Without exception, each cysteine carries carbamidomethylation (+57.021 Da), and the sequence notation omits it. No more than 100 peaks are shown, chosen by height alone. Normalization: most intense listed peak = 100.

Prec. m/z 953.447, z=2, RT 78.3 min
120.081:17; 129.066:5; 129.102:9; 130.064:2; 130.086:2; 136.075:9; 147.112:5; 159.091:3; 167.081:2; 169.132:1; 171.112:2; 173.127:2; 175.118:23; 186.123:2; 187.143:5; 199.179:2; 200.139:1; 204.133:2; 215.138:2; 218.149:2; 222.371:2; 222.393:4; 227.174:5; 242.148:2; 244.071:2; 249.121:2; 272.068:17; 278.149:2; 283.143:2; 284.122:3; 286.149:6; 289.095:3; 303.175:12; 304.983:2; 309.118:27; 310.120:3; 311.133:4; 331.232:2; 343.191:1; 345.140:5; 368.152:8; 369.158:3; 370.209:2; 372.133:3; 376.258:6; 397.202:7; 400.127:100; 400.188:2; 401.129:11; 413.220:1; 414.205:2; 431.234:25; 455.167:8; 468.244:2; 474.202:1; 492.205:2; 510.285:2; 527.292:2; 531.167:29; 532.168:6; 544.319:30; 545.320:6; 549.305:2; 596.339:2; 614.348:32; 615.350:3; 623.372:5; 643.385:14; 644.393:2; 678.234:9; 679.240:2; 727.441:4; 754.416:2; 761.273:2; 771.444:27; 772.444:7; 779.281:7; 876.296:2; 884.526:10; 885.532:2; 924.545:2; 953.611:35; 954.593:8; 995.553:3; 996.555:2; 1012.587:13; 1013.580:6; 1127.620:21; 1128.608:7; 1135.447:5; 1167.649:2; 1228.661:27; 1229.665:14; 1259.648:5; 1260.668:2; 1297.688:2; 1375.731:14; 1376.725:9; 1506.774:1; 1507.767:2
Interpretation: [-17.0265]-QCQMFTDQIQVLQQR (firm)
Modified residues: cyclisation to pyroglutamate on the N-terminus
Molecular formula: C80H128N24O26S2
Theoretical neutral mass: 1904.8873 Da
Bonds covered: 13 of 14
Protein match: MORC family CW-type zinc finger protein 3 (Morc3, F7BJB9)
Residues: 719-733
Precursor neutral mass: 1904.879 Da
Matched peaks:
120.081	Imm-F
175.118	y1+
242.148	int QI
244.071	a2+
249.121	int FT
272.068	b2+
286.149	y2-NH3+
289.095	int CQ
303.175	y2+
345.140	int TDQ
370.209	int QIQ
372.133	a3+
400.127	b3+
401.129	b3+ isotope
413.220	y3-H2O+
414.205	y3-NH3+
431.234	y3+
492.205	int FTDQ
527.292	y4-NH3+
531.167	b4+
532.168	b4+ isotope
544.319	y4+
545.320	y4+ isotope
643.385	y5+
644.393	y5+ isotope
678.234	b5+
679.240	b5+ isotope
754.416	y6-NH3+
761.273	b6-H2O+
771.444	y6+
772.444	y6+ isotope
779.281	b6+
876.296	b7-H2O+
884.526	y7+
885.532	y7+ isotope
995.553	y8-NH3+
996.555	y8-NH3+ isotope
1012.587	y8+
1127.620	y9+
1135.447	b9+
1228.661	y10+
1229.665	y10+ isotope
1375.731	y11+
1376.725	y11+ isotope
1506.774	y12+
1507.767	y12+ isotope

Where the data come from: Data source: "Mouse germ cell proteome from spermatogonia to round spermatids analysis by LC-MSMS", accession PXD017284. Biological source: Mus musculus. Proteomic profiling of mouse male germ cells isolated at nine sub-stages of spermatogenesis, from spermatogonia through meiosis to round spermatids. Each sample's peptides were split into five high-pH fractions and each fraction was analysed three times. Conditions of this sample: material: male germ cells; fraction: fraction 4. Digestion was done with trypsin. The measurements used Q Exactive HF as the mass spectrometer and HCD for fragmentation.